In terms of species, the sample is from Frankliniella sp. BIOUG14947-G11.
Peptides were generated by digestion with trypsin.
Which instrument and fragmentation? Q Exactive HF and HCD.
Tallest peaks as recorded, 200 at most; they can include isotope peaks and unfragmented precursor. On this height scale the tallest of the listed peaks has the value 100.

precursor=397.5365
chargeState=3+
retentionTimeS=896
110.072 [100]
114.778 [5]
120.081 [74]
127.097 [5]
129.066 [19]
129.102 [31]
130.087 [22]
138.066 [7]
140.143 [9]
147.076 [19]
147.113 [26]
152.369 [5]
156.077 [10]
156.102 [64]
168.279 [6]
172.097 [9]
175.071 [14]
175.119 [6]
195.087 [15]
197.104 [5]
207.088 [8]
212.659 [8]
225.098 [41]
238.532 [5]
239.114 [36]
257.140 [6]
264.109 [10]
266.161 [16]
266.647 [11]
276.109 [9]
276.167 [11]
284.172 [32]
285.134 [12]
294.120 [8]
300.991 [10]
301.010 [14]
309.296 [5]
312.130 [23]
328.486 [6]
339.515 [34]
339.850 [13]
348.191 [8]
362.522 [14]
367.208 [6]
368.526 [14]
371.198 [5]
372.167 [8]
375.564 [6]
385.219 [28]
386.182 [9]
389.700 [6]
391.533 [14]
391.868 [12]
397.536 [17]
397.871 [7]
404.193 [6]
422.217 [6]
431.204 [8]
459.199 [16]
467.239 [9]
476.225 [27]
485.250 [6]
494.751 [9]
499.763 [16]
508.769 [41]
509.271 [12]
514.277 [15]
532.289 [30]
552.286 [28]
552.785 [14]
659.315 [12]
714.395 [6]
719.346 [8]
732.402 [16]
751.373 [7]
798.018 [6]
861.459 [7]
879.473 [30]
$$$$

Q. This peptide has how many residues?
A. 9 residues in total.

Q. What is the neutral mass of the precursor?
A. The value is 1189.588 Da, the product of (m/z − 1.00728) and 3.

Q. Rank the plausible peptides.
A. SSHFK(+72.02)FTHK
Assignment confidence: 0.90
Other possibilities: none close

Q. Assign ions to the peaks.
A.
ion	m/z
immonium H	110.072
immonium F	120.081
y1-H2O	129.102
y1-NH3	130.087
a2	147.076
y1	147.113
b2	175.071
int(SH-CO)	197.104
int(SH-H2O)	207.088
int(SH)	225.098
int(TH)	239.114
int(HF-CO)	257.140
y2-H2O	266.161
y4^2	266.647
y2	284.172
int(HF)	285.134
b3-H2O	294.120
b3	312.130
y7^3	339.515
y7^3 13C	339.850
int(FK(+72.02))	348.191
y3-H2O	367.208
y8^3	368.526
int(SHF)	372.167
y3	385.219
int(FTH)	386.182
p-H2O^3	391.533
p-H2O^3 13C	391.868
p^3	397.536
p^3 13C	397.871
a4	431.204
b4	459.199
int(HFK(+72.02))	485.250
y7-H2O^2	499.763
y7^2	508.769
y7^2 13C	509.271
y4-H2O	514.277
y4	532.289
y8^2	552.286
y8^2 13C	552.785
b5	659.315
y5-H2O	714.395
y5	732.402
y6-H2O	861.459
y6	879.473